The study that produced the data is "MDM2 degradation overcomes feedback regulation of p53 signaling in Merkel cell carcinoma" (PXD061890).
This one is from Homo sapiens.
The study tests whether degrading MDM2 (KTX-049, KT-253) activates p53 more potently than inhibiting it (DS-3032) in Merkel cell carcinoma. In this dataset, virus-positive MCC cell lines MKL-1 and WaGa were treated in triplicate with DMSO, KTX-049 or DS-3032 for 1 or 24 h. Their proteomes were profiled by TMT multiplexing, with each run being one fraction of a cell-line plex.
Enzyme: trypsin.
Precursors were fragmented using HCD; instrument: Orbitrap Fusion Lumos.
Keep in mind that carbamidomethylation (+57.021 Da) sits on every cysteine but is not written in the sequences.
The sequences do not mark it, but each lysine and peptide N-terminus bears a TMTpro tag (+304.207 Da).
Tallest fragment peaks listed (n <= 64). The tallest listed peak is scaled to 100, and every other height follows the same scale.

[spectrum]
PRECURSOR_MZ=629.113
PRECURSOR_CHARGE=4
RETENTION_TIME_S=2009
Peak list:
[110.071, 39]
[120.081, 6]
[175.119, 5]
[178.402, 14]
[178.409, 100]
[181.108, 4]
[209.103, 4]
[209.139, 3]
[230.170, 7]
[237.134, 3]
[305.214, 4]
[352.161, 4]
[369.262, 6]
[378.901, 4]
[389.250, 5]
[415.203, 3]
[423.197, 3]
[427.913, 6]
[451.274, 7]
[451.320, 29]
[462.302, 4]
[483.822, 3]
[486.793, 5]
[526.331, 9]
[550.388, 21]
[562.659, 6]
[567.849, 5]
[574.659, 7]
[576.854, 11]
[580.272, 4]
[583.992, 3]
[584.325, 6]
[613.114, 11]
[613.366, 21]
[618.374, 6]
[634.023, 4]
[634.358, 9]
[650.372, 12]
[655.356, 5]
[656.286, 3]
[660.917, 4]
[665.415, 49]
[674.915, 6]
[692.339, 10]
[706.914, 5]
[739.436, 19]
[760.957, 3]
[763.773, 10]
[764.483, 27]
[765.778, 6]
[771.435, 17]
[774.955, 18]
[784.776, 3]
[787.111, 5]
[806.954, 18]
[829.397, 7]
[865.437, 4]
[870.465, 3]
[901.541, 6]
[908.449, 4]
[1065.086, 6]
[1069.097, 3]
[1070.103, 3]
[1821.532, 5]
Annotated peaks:
y1 +K: 451.320
y2 +V: 550.388
y3 +D: 665.415
y4 +V: 764.483
y5 +H: 901.541
y5++: 451.274
y6++ +A: 486.793
b1++ +K: 369.262
b2++ +W: 462.302
b3++ +Q: 526.331
b4++ +T: 576.854
b5++ +M(ox): 650.372
b6++ +I: 706.914
b7++ +E: 771.435
b8++ +A: 806.954
b9+++ +H: 583.992
b11+++ +VD: 655.356
b4-H2O++: 567.849
p-CH4SO++++: 613.114
int AH-CO: 181.108
int AH: 209.103
int HV-CO: 209.139
int HV: 237.134
int HVD: 352.161
int AHVD: 423.197
imm(H): 110.071
whole tag: 305.214
b9+++ 13C: 584.325
p-CH4SO++++ 13C: 613.366
Candidate peptides:
  KWQTM(ox)IEAHVDVK (99%)
Molecular formula: C95[13C]21H188N22[15N]6O30S
Bond coverage: 12 of 12
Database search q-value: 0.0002
From protein: Small ribosomal subunit protein eS1 (RPS3A, P61247)
Protein's organism: Homo sapiens